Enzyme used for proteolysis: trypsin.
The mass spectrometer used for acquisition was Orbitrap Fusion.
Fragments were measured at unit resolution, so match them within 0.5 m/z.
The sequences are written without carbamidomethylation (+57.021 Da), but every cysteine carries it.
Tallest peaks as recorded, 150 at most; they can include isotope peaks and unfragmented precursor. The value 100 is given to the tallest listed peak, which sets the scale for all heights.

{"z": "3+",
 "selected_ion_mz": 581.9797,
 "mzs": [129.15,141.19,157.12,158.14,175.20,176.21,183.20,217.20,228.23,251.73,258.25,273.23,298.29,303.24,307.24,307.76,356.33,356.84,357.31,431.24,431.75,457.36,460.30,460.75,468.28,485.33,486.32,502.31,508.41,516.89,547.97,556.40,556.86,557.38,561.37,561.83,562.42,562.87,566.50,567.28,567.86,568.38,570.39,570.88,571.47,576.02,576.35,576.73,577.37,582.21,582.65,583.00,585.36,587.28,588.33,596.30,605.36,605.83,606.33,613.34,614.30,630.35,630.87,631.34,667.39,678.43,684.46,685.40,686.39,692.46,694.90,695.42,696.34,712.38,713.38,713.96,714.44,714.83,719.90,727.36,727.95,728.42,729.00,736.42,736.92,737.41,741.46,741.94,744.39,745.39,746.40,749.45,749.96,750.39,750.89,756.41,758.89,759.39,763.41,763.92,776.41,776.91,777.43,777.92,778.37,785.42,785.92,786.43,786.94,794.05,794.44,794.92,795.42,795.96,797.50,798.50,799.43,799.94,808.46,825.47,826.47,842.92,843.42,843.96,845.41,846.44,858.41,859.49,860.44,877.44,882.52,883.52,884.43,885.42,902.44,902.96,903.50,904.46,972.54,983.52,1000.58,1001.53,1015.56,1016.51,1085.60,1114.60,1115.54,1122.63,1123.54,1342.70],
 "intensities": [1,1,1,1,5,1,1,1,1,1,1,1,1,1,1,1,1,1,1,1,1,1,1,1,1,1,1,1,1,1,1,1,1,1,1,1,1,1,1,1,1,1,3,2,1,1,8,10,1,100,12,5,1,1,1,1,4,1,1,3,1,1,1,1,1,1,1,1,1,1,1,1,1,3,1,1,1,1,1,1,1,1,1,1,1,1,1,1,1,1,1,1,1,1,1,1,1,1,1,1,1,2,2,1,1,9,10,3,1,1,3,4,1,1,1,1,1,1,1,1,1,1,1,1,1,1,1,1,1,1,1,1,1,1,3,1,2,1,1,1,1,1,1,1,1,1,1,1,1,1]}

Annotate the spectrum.
175.20 → y1+ +R
605.36 → y5+
516.89 → y9++
566.50 → y10++ +V
630.35 → y11++ +Q
694.90 → y12++ +E
759.39 → y13++ +Q
794.44 → y14++ +A
228.23 → b2+ +RA
356.33 → b3+ +Q
485.33 → b4+ +E
613.34 → b5+ +Q
712.38 → b6+ +V
825.47 → b7+ +I
882.52 → b8+ +G
983.52 → b9+ +T
570.39 → b10++ +R
692.46 → b12++ +PF
727.95 → b13++ +A
785.42 → b14++ +D
157.12 → y1-H2O+
158.14 → y1-NH3+
588.33 → y5-NH3+
744.39 → y6-NH3+
902.44 → y8-NH3+
1015.56 → y9-NH3+
749.96 → y13-H2O++
468.28 → b4-NH3+
596.30 → b5-NH3+
684.46 → a6+
576.35 → precursor-H2O+++
486.32 → b4+ iso1
614.30 → b5+ iso1
713.38 → b6+ iso1
826.47 → b7+ iso1
883.52 → b8+ iso1
1016.51 → y9-NH3+ iso1

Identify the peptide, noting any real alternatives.
RAQEQVIGTRPFADR
Reliability: 99%

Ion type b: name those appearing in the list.
b2, b3, b4, b5, b6, b7, b8, b9, b10, b12, b13 and b14.

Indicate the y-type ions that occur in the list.
y1, y5, y9, y10, y11, y12, y13 and y14.

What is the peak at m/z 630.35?
That's y11++ at m/z 630.35, in other words the last 11 residues (QVIGTRPFADR), charge 2+.